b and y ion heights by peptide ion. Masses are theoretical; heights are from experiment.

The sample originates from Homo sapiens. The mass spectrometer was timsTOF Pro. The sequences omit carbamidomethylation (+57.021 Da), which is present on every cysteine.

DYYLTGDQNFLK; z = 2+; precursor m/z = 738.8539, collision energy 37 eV
279.10 645 b(2)
407.27 315 y(3)
442.16 472 b(3)
521.31 482 y(4)
555.24 379 b(4)
649.37 177 y(5)
713.31 369 b(6)
764.39 310 y(6)
821.42 674 y(7)
922.46 999 y(8)
1035.55 738 y(9)
1198.61 226 y(10)
1217.51 207 b(10)

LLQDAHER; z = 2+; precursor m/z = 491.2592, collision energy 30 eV
441.22 480 y(3)
470.26 999 b(4)
512.26 627 y(4)
627.28 736 y(5)
755.34 813 y(6)
868.43 713 y(7)

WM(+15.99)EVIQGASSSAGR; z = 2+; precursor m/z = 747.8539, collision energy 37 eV
390.21 451 y(4)
477.24 668 y(5)
635.31 722 y(7)
820.39 662 y(9)
860.40 999 b(7)
1018.47 403 b(9)
1192.53 891 b(11)
1320.59 211 b(13)

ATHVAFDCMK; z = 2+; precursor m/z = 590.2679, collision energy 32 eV
310.15 500 b(3)
409.22 628 b(4)
480.26 438 b(5)
553.21 515 y(4)
627.32 376 b(6)
700.28 355 y(5)
742.35 288 b(7)
771.32 999 y(6)
870.38 366 y(7)
1033.42 206 b(9)

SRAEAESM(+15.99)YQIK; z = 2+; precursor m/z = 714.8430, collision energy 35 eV
260.20 573 y(2)
388.26 834 y(3)
444.22 990 b(4)
515.26 261 b(5)
551.32 999 y(4)
644.30 634 b(6)
731.33 695 b(7)
878.37 860 b(8)
914.43 78 y(7)
1041.43 487 b(9)
1114.51 261 y(9)
1169.49 921 b(10)
1282.57 625 b(11)

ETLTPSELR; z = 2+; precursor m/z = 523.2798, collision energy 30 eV
231.10 74 b(2)
288.20 84 y(2)
344.18 62 b(3)
417.25 54 y(3)
445.23 85 b(4)
504.28 64 y(4)
601.33 999 y(5)
702.38 265 y(6)
815.46 253 y(7)
916.51 65 y(8)

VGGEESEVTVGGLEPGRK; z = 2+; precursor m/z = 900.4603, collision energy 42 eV
457.29 999 y(4)
472.20 852 b(5)
688.28 715 b(7)
699.41 541 y(6)
756.44 834 y(7)
787.35 898 b(8)
813.46 440 y(8)
912.53 247 y(9)
1013.57 779 y(10)
1101.51 760 b(12)
1112.64 770 y(11)
1214.59 605 b(13)
1328.72 504 y(13)
1343.63 211 b(14)

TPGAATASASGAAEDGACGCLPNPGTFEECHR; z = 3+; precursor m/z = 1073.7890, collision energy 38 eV
672.29 340 y(11)^2
728.36 330 b(9)
943.45 159 b(12)
1132.48 110 y(9)
1143.53 376 b(14)
1202.99 149 y(22)^2
1325.54 999 y(25)^2
1343.58 262 y(11)
1386.61 421 b(17)

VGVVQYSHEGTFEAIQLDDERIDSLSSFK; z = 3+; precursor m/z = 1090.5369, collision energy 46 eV
256.17 828 b(3)
468.25 477 y(4)
483.29 387 b(5)
591.31 675 y(10)^2
648.83 414 y(11)^2
668.36 558 y(6)
717.34 882 b(13)^2
733.39 999 b(7)
752.86 882 b(14)^2
826.91 810 y(14)^2
870.45 198 b(8)
896.47 747 y(8)
983.49 819 y(17)^2
1045.00 810 b(19)^2
1181.62 324 y(10)
1269.11 549 y(22)^2
1301.62 441 b(23)^2
1312.63 846 y(23)^2
1394.16 585 y(24)^2
1458.19 999 y(25)^2
1488.71 720 b(27)^2
1562.25 576 b(28)^2
1652.81 513 y(14)

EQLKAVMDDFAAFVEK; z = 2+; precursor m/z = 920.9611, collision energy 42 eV
258.11 816 b(2)
371.19 836 b(3)
375.22 999 y(3)
570.32 836 b(5)
664.37 408 y(6)
669.39 968 b(6)
811.43 805 y(7)
926.46 622 y(8)
1041.49 510 y(9)
1172.53 387 y(10)
1271.60 744 y(11)